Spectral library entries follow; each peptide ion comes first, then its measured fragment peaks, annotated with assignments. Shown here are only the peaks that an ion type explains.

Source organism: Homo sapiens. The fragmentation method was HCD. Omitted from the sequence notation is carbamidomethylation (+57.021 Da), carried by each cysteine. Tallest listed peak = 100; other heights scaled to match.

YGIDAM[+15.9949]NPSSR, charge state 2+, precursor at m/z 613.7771
136.076;94 "Y immonium" | 143.118;22 "internal-GI-CO" | 171.113;5 "internal-GI" |
175.119;36 "y1" | 193.098;4 "a2" | 221.093;50 "b2" |
229.119;5 "internal-ID" | 262.151;5 "y2" | 286.140;5 "internal-GID" |
334.107;3 "internal-DAM[+15.9949]" | 334.176;6 "b3" | 349.184;3 "y3" |
446.237;63 "y4" | 447.193;5 "y8++" | 449.204;6 "b4" |
523.245;4 "y10-H2O++" | 560.280;45 "y5" | 643.316;20 "y6-CH4SO" |
707.314;25 "y6" | 714.352;29 "y7-CH4SO" | 778.353;48 "y7" |
829.380;55 "y8-CH4SO" | 893.379;100 "y8" | 942.462;10 "y9-CH4SO" |
999.484;14 "y10-CH4SO" | 1006.465;13 "y9" | 1063.490;27 "y10"
Confidence in the match: very strong